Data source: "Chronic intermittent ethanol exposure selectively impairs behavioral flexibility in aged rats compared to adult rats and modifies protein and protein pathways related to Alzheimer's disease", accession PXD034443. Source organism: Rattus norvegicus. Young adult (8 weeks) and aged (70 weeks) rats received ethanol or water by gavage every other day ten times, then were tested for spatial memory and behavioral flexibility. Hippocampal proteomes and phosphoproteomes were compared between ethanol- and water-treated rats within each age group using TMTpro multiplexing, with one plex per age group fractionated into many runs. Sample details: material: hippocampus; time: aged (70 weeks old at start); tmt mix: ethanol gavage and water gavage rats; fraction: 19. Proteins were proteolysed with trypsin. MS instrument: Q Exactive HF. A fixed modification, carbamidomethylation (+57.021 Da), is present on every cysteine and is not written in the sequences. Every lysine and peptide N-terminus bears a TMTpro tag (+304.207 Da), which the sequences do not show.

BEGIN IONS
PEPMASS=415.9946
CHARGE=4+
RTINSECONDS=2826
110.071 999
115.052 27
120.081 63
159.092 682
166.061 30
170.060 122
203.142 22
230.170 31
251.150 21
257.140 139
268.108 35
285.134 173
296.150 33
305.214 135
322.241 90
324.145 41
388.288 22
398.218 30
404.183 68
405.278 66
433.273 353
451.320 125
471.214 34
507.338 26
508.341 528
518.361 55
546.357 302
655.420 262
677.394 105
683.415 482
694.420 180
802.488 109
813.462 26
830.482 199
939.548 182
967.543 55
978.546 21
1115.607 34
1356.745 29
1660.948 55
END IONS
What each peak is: 110.071 -> immonium H, 159.092 -> immonium W, 508.341 -> y2+, 683.415 -> b3+, 433.273 -> b1+, 546.357 -> b2+, 655.420 -> a3+, 830.482 -> b4+, 939.548 -> a5+, 694.420 -> y3+, 285.134 -> int. HF, 257.140 -> int. HF-CO, 305.214 -> tag ion, 451.320 -> y1+, 802.488 -> a4+, 677.394 -> y3-NH3+, 405.278 -> a1+, 120.081 -> immonium F, 1660.948 -> parent+, 518.361 -> a2+, 967.543 -> b5+, 324.145 -> int. HW, 471.214 -> int. FHW, 1115.607 -> y6+, 296.150 -> int. HW-CO, 398.218 -> int. LHF, 813.462 -> b4-NH3+, 251.150 -> int. LH, 978.546 -> y5+
Leading candidate: QLHFHWGK (very strong)
Calculated mass: 1659.9495 Da; Precursor error: -0.1 ppm; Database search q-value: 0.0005; Precursor neutral mass: 1659.949 Da